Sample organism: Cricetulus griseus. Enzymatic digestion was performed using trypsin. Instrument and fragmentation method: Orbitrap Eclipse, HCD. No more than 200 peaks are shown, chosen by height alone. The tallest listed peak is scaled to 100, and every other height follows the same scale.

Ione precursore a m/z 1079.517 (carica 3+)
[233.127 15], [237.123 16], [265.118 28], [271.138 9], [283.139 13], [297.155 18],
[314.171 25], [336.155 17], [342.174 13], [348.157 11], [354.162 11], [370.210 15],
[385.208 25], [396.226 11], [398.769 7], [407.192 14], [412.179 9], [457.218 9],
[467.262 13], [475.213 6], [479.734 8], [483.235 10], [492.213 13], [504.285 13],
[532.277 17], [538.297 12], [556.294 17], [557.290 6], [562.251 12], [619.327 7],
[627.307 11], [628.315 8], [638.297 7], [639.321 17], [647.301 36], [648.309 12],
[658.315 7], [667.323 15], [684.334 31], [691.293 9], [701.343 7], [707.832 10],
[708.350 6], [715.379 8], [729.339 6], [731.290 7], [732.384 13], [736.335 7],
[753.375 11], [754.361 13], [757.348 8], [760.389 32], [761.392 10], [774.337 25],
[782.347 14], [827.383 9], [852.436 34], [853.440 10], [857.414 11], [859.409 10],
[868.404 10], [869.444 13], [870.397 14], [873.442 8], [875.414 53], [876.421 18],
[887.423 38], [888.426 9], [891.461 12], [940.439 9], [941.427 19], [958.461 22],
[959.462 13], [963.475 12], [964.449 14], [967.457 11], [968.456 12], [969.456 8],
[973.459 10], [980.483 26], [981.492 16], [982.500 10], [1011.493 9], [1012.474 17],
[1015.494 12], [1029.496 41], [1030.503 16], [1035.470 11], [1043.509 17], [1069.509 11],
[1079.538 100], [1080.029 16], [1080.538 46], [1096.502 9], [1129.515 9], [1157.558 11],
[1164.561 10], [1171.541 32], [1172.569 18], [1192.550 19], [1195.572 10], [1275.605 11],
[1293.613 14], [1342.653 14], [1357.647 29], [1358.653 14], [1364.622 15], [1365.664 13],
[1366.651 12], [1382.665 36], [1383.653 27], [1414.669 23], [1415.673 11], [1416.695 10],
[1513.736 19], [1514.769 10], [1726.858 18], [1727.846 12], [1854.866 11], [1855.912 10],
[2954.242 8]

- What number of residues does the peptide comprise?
  31 residues in total.

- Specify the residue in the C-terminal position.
  Alanine, symbol A.

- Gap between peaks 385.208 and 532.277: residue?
  The match is phenylalanine (F): gap 147.069, residue mass 147.068.

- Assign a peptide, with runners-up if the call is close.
  ALEAFDLDPAQWGVNVQPYSGSPANLAAYTA
Certainty: very high

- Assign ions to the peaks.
  271.138 = int. GVN, 283.139 = int. PAN, 297.155 = int. PAQ, 314.171 = b3, 336.155 = y3-H2O, 348.157 = int. EAF, 354.162 = y3, 370.210 = int. GVNV, 385.208 = b4, 396.226 = int. PANL, 407.192 = y4-H2O, 457.218 = int. WGVN, 467.262 = int. PANLA, 483.235 = int. PAQW, 492.213 = int. PYSGS, 504.285 = a5, 532.277 = b5, 538.297 = int. PANLAA, 639.321 = int. PAQWGV, 647.301 = b6, 648.309 = b6 iso1, 760.389 = b7, 761.392 = b7 iso1, 857.414 = b8-H2O, 873.442 = y9-H2O, 875.414 = b8, 876.421 = b8 iso1, 891.461 = y9, 1043.509 = b10, 1357.647 = b12, 1358.653 = b12 iso1, 1382.665 = y14, 1414.669 = b13, 1415.673 = b13 iso1, 1513.736 = b14, 1726.858 = b16